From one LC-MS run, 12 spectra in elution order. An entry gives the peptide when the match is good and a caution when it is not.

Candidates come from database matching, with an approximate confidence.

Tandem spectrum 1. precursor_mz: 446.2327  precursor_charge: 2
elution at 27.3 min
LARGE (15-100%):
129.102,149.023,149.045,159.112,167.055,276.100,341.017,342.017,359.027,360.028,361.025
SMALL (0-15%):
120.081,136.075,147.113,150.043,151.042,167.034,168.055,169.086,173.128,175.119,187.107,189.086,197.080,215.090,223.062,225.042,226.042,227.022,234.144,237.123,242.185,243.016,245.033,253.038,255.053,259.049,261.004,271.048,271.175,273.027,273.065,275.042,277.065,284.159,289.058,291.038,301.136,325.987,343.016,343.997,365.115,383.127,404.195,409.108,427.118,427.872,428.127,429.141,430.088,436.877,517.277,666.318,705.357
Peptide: SVSTLKPC(cam) (confidence 0.45) / something unlisted (confidence 0.55)
Matched peaks:
| m/z | ion |
|---|---|
| 276.10 | y2 |
| 404.20 | y3 |
| 517.28 | y4 |
| 705.36 | y6 |
| 187.11 | b2 |
| 159.11 | a2 |

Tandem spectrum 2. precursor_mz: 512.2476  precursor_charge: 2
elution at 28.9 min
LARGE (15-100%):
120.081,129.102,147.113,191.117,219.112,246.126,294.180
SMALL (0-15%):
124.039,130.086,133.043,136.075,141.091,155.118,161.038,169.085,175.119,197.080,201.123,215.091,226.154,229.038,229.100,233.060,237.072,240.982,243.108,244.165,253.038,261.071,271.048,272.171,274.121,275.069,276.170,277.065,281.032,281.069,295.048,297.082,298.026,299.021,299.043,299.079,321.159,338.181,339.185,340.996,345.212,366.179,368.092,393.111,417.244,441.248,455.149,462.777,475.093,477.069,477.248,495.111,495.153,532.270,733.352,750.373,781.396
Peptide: C(cam)IQNYTPK (confidence 0.95)
Precursor mass error: -4.8 ppm | Source protein: Matrix metalloproteinase-14 (MMP14, P50281) | Location: 127-134
Matched peaks:
| m/z | ion |
|---|---|
| 147.11 | y1 |
| 244.17 | y2 |
| 345.21 | y3 |
| 750.37 | y6 |
| 274.12 | b2 |
| 129.10 | y1-H2O |
| 130.09 | y1-NH3 |
| 226.15 | y2-H2O |
| 733.35 | y6-NH3 |
| 133.04 | a1 |
| 246.13 | a2 |
| 136.08 | imm. Y |

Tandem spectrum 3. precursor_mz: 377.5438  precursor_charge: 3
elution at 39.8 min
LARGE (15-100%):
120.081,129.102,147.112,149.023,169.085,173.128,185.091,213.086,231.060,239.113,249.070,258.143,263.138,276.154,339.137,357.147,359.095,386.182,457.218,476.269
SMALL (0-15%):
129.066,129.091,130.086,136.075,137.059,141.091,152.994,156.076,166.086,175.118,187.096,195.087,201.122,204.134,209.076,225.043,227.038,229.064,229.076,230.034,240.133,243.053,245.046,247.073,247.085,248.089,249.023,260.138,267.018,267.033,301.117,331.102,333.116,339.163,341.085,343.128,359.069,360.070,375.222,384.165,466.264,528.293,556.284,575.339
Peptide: THFAVVTVEK (confidence 0.99)
Precursor mass error: -3.2 ppm | Source protein: Serine/threonine-protein kinase Nek9 (NEK9, Q8TD19) | Location: 379-388
Matched peaks:
| m/z | ion |
|---|---|
| 147.11 | y1 |
| 276.15 | y2 |
| 375.22 | y3 |
| 476.27 | y4 |
| 575.34 | y5 |
| 239.11 | b2 |
| 386.18 | b3 |
| 457.22 | b4 |
| 556.28 | b5 |
| 129.10 | y1-H2O |
| 130.09 | y1-NH3 |
| 258.14 | y2-H2O |
| 528.29 | a5 |
| 120.08 | imm. F |

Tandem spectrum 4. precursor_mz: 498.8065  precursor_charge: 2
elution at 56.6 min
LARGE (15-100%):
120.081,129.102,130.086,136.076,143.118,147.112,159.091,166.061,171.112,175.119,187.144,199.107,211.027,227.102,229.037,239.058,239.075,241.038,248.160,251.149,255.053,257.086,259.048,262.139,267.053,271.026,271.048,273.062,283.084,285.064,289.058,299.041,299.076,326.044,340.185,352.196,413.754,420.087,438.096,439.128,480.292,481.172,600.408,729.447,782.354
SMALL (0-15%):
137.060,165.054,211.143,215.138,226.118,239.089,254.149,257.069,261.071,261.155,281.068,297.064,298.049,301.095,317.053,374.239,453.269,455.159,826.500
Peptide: VAPEIILNK (confidence 0.90)
Precursor mass error: -3.1 ppm | Source protein: cGMP-dependent protein kinase 1 (PRKG1, Q13976) | Location: 525-533
Matched peaks:
| m/z | ion |
|---|---|
| 147.11 | y1 |
| 261.16 | y2 |
| 374.24 | y3 |
| 600.41 | y5 |
| 729.45 | y6 |
| 826.50 | y7 |
| 413.75 | y7^2+ |
| 171.11 | b2 |
| 129.10 | y1-H2O |
| 130.09 | y1-NH3 |
| 143.12 | a2 |

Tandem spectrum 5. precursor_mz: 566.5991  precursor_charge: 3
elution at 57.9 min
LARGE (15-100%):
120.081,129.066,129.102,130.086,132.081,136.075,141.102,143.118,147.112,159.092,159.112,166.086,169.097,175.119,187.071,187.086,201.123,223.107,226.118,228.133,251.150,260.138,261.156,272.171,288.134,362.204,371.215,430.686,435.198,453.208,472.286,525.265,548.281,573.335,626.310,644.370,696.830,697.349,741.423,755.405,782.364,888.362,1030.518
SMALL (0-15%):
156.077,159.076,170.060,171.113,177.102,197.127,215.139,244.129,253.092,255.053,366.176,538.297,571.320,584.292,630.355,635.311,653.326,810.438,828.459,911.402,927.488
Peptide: TWQDHGYLATYTNK (confidence 0.99)
Precursor mass error: -5.3 ppm | Source protein: Spermine synthase (SMS, P52788) | Location: 41-54
Matched peaks:
| m/z | ion |
|---|---|
| 147.11 | y1 |
| 261.16 | y2 |
| 362.20 | y3 |
| 525.27 | y4 |
| 626.31 | y5 |
| 697.35 | y6 |
| 810.44 | y7 |
| 1030.52 | y9 |
| 584.29 | y10^2+ |
| 288.13 | b2 |
| 888.36 | b7 |
| 129.10 | y1-H2O |
| 130.09 | y1-NH3 |
| 244.13 | y2-NH3 |
| 696.83 | y12-H2O^2+ |
| 260.14 | a2 |
| 136.08 | imm. Y |
| 159.09 | imm. W |

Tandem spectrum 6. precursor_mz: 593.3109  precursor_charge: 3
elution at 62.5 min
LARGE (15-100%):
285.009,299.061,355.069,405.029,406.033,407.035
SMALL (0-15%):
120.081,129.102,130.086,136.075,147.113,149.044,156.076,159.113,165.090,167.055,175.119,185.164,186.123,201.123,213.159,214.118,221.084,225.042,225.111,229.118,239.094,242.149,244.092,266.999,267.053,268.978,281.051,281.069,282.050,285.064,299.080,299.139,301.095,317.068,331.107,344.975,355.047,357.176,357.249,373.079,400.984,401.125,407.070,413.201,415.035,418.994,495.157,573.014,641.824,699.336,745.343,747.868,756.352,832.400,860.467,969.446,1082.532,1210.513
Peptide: IVAPDTVIHC(cam)EGEPIK (confidence 0.90)
Precursor mass error: +1.6 ppm | Source protein: Transitional endoplasmic reticulum ATPase (VCP, P55072) | Location: 175-190
Matched peaks:
| m/z | ion |
|---|---|
| 147.11 | y1 |
| 357.25 | y3 |
| 969.45 | y8 |
| 1082.53 | y9 |
| 641.82 | y11^2+ |
| 699.34 | y12^2+ |
| 747.87 | y13^2+ |
| 213.16 | b2 |
| 129.10 | y1-H2O |
| 130.09 | y1-NH3 |
| 185.16 | a2 |

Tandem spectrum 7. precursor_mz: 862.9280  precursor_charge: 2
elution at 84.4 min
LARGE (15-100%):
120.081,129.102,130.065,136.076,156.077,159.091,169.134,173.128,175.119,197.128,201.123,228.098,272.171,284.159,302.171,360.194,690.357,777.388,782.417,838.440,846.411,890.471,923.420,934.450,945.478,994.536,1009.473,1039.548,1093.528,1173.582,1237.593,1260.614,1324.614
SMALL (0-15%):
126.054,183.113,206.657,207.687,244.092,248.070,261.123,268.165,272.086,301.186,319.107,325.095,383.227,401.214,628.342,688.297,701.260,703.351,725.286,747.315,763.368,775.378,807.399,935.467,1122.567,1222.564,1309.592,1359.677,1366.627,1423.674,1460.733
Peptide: TVTVSDLYAM(ox)NLEPR (confidence 0.99)
Precursor mass error: -2.1 ppm | Source protein: Ribosyldihydronicotinamide dehydrogenase [quinone] (NQO2, P16083) | Location: 36-50
Matched peaks:
| m/z | ion |
|---|---|
| 175.12 | y1 |
| 272.17 | y2 |
| 401.21 | y3 |
| 628.34 | y5 |
| 775.38 | y6 |
| 846.41 | y7 |
| 1009.47 | y8 |
| 1122.57 | y9 |
| 1237.59 | y10 |
| 1324.61 | y11 |
| 1423.67 | y12 |
| 201.12 | b2 |
| 302.17 | b3 |
| 782.42 | y7-CH4SO |
| 945.48 | y8-CH4SO |
| 1173.58 | y10-CH4SO |
| 1260.61 | y11-CH4SO |
| 703.35 | y12-H2O^2+ |
| 1460.73 | y13-CH4SO |
| 183.11 | b2-H2O |
| 284.16 | b3-H2O |
| 383.23 | b4-H2O |
| 173.13 | a2 |
| 136.08 | imm. Y |

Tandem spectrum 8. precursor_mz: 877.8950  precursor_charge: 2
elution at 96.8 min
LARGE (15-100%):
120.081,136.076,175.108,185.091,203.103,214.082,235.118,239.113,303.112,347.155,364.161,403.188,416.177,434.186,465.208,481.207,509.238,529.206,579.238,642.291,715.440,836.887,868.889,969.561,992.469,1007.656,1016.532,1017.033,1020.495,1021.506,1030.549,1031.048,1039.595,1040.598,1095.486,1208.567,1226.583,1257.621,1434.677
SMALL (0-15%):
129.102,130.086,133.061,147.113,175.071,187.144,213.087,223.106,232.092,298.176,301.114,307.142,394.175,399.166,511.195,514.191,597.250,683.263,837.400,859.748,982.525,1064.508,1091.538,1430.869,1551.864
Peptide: HPWDDISYVLPEHM(ox) (confidence 0.65) / something unlisted (confidence 0.35)
Matched peaks:
| m/z | ion |
|---|---|
| 303.11 | y2 |
| 529.21 | y4 |
| 642.29 | y5 |
| 235.12 | b2 |
| 1226.58 | b10 |
| 239.11 | y2-CH4SO |
| 465.21 | y4-CH4SO |
| 511.20 | y4-H2O |
| 403.19 | b3-H2O |
| 1095.49 | b9-H2O |
| 1208.57 | b10-H2O |
| 1434.68 | b12-H2O |
| 868.89 | prec-H2O^2+ |
| 364.16 | int. PEH |
| 399.17 | int. PWD |
| 514.19 | int. PWDD |
| 136.08 | imm. Y |

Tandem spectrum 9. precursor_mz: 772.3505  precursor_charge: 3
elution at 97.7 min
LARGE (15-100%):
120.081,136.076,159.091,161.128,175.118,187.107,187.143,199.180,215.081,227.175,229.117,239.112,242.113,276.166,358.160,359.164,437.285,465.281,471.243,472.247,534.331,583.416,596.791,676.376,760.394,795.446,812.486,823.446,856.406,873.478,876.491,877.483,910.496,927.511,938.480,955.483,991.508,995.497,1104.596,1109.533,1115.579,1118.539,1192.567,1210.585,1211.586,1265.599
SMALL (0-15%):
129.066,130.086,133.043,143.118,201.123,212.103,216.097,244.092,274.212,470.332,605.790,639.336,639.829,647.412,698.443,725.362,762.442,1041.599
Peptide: C(cam)SDTSVIGTEFYVMEHVQGR (confidence 0.85) / something unlisted (confidence 0.15)
Precursor mass error: -2.7 ppm | Source protein: Acyl-CoA dehydrogenase family member 11 (ACAD11, Q709F0) | Location: 108-127
Matched peaks:
| m/z | ion |
|---|---|
| 175.12 | y1 |
| 725.36 | y6 |
| 856.41 | y7 |
| 955.48 | y8 |
| 1118.54 | y9 |
| 1265.60 | y10 |
| 133.04 | a1 |
| 120.08 | imm. F |
| 136.08 | imm. Y |

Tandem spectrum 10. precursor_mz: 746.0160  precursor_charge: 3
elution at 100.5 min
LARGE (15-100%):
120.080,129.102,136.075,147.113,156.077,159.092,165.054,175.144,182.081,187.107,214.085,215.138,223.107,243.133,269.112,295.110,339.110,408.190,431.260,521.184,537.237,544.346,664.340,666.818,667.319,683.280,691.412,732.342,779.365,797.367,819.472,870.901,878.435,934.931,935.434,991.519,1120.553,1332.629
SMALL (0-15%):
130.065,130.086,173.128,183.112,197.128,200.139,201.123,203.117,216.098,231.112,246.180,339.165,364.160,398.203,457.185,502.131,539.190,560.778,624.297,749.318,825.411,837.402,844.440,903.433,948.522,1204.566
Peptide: FM(ox)LEPDPEHRPDIFQVSY (confidence 0.99)
Precursor mass error: -2.0 ppm | Source protein: BMP-2-inducible protein kinase (BMP2K, Q9NSY1) | Location: 296-313
Matched peaks:
| m/z | ion |
|---|---|
| 182.08 | y1 |
| 269.11 | y2 |
| 295.11 | b2 |
| 408.19 | b3 |
| 537.24 | b4 |
| 749.32 | b6 |
| 797.37 | b13^2+ |
| 870.90 | b14^2+ |
| 934.93 | b15^2+ |
| 231.11 | b2-CH4SO |
| 1204.57 | b10-CH4SO |
| 364.16 | int. PEH |
| 732.34 | int. PDPEHR |
| 120.08 | imm. F |
| 136.08 | imm. Y |
| 935.43 | b15^2+ iso1 |

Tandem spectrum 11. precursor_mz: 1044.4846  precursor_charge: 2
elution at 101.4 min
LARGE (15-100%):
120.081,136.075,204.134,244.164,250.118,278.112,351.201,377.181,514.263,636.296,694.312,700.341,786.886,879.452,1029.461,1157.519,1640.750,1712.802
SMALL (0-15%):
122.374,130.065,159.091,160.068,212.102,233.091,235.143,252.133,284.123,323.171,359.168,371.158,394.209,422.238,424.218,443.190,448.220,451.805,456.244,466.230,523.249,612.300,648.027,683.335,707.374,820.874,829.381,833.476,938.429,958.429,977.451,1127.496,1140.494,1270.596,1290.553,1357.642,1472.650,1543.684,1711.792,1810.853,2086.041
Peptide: NYVAPADSIQAEEWYFGK (confidence 0.99)
Precursor mass error: -4.3 ppm | Source protein: Tyrosine-protein kinase Yes (YES1, P07947) | Location: 145-162
Matched peaks:
| m/z | ion |
|---|---|
| 204.13 | y2 |
| 351.20 | y3 |
| 514.26 | y4 |
| 700.34 | y5 |
| 829.38 | y6 |
| 958.43 | y7 |
| 1029.46 | y8 |
| 1157.52 | y9 |
| 1270.60 | y10 |
| 1357.64 | y11 |
| 1472.65 | y12 |
| 1543.68 | y13 |
| 1640.75 | y14 |
| 820.87 | y14^2+ |
| 1711.79 | y15 |
| 1810.85 | y16 |
| 278.11 | b2 |
| 377.18 | b3 |
| 448.22 | b4 |
| 1140.49 | y9-NH3 |
| 359.17 | b3-H2O |
| 250.12 | a2 |
| 284.12 | int. PAD |
| 120.08 | imm. F |
| 136.08 | imm. Y |
| 159.09 | imm. W |
| 1712.80 | y15 iso1 |

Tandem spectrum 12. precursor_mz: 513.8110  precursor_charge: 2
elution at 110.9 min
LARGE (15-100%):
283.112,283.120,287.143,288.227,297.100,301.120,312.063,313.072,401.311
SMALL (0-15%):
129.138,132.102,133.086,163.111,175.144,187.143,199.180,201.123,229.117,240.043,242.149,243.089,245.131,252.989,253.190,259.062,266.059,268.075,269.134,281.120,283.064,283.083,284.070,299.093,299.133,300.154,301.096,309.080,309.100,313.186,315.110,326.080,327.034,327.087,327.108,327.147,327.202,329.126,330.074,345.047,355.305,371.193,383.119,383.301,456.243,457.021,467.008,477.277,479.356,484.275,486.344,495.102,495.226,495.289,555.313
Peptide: VEAAIALQVL (confidence 0.75) / something unlisted (confidence 0.25)
Matched peaks:
| m/z | ion |
|---|---|
| 132.10 | y1 |
| 229.12 | b2 |
| 300.15 | b3 |
| 371.19 | b4 |
| 484.28 | b5 |
| 555.31 | b6 |
| 201.12 | a2 |

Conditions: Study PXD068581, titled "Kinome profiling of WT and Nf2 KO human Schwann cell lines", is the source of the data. Sample: Homo sapiens. Kinome profiling of an immortalized human Schwann cell line (02.3 2lambda) comparing a control line with three NF2 knockout clones generated by CRISPR-Cas9, to find kinases altered by NF2 loss in schwannoma models. Kinases were enriched by multiplexed inhibitor beads and measured by LC-MS/MS. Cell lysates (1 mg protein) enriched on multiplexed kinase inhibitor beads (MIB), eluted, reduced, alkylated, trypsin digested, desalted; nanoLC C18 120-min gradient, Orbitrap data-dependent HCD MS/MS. Recorded for this sample: strain: hTERT ipn02.3 2lambda Schwann cell line; material: cultured Schwann cells; genotype: NF2 knockout; clone: NF2 knockout clone 3; medium: DMEM with 10% fetal bovine serum; extract: multiplexed kinase inhibitor bead (MIB) enrichment. The digestion used trypsin. Fragment spectra were generated by HCD and measured on Q Exactive HF.